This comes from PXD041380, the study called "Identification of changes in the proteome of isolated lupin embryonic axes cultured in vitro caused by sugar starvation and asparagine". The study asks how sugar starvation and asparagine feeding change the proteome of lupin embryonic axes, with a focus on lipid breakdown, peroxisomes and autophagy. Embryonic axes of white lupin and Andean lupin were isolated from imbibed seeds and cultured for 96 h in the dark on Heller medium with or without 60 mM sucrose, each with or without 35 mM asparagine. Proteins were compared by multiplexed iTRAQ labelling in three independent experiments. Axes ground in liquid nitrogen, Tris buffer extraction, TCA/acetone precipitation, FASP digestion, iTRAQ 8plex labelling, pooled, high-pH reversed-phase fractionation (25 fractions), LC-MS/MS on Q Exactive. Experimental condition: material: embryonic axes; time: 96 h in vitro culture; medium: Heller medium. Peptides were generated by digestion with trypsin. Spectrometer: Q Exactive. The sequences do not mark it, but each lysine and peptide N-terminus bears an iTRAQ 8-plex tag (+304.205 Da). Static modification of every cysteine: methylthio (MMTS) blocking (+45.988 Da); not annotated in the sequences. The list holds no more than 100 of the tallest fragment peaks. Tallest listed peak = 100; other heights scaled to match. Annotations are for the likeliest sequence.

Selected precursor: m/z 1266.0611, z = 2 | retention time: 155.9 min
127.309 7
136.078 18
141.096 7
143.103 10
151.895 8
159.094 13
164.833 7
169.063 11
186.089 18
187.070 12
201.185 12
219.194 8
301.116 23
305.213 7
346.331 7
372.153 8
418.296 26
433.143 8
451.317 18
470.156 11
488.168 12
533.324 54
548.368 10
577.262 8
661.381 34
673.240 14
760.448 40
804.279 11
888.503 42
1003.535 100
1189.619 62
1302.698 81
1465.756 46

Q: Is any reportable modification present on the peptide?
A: The answer is no.

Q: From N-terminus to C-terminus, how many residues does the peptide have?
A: The peptide has 19 residues.

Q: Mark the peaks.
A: Imm-Y (136.08), Imm-W (159.09), AN internal (186.09), GE internal (187.07), DAN internal (301.12), tag ion (305.21), DANA internal (372.15), b1 (418.30), b2 (533.32), b3 (661.38), b4 (760.45), b5 (888.50), b6 (1003.54), b7 (1189.62), b8 (1302.70), b9 (1465.76)

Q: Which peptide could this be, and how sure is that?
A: LDQVQDWLYMDGEDANADE - 0.99

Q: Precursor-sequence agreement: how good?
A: Calculated m/z: 1266.0629; error: -1.4 ppm.

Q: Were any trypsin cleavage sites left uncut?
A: No site was missed.

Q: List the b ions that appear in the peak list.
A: b1, b2, b3, b4, b5, b6, b7, b8 and b9.